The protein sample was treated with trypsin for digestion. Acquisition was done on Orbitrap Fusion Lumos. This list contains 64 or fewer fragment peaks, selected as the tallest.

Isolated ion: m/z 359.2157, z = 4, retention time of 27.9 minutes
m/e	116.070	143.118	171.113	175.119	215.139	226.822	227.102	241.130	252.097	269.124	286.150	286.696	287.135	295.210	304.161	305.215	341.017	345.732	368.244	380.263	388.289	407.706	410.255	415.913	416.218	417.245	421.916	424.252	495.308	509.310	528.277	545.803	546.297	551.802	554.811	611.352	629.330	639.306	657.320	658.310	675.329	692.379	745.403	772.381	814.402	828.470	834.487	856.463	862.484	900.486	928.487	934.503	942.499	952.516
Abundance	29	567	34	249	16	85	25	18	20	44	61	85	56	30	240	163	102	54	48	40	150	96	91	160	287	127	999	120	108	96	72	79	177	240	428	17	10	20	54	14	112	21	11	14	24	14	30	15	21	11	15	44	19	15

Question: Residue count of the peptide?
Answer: The peptide is 9 residues long.

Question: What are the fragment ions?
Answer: 143.12 [a2]; 171.11 [b2]; 175.12 [y1]; 286.15 [y2-H2O]; 287.14 [y2-NH3]; 304.16 [y2]; 305.22 [tag ion]; 380.26 [b4 2+]; 407.71 [y6-NH3 2+]; 416.22 [y6 2+]; 417.25 [y3]; 421.92 [y7 3+]; 528.28 [y4-H2O]; 657.32 [y5-H2O]; 658.31 [y5-NH3]; 675.33 [y5]; 814.40 [y6-NH3]

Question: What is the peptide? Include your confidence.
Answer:
  GIK[TMTpro]REEIER, 0.99